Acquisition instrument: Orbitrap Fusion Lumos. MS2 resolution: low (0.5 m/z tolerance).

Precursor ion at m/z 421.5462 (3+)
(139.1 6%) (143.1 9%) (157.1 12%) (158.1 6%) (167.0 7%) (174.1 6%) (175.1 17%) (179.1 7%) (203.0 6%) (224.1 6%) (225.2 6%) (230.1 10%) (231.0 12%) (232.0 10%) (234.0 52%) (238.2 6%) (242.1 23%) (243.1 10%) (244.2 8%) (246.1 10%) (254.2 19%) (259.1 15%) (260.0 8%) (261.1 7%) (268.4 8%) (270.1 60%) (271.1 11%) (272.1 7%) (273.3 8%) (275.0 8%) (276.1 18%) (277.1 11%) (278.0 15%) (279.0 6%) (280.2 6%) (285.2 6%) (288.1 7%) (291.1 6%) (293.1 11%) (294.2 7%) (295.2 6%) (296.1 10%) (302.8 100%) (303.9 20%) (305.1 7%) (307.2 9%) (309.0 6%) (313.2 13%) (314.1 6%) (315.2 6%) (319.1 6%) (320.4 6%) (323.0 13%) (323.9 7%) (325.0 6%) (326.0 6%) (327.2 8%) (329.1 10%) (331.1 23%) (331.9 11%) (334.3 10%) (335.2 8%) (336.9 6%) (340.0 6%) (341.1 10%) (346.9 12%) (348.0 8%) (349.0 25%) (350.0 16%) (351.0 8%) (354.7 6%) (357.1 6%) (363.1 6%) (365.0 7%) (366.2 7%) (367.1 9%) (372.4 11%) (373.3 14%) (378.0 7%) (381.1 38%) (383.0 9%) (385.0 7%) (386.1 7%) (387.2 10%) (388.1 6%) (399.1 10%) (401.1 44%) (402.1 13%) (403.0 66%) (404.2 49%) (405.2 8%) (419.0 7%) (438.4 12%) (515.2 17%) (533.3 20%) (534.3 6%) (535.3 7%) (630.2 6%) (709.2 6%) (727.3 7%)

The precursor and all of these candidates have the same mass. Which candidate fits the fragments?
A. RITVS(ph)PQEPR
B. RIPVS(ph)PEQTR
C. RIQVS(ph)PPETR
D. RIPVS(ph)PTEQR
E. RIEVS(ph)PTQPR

B; RIPVS(ph)PEQTR.

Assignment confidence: 99%
What each peak is:
  157.1 y1-H2O
  175.1 y1
  234.0 b4++
  242.1 a2
  259.1 y2-NH3
  270.1 b2
  276.1 y2
  381.1 b7-H3PO4++
  387.2 y3-NH3
  399.1 y6++
  404.2 y3
  405.2 y3 M+1
  515.2 y4-H2O
  533.3 y4
  534.3 y4 M+1
  535.3 b5-H3PO4
  630.2 y5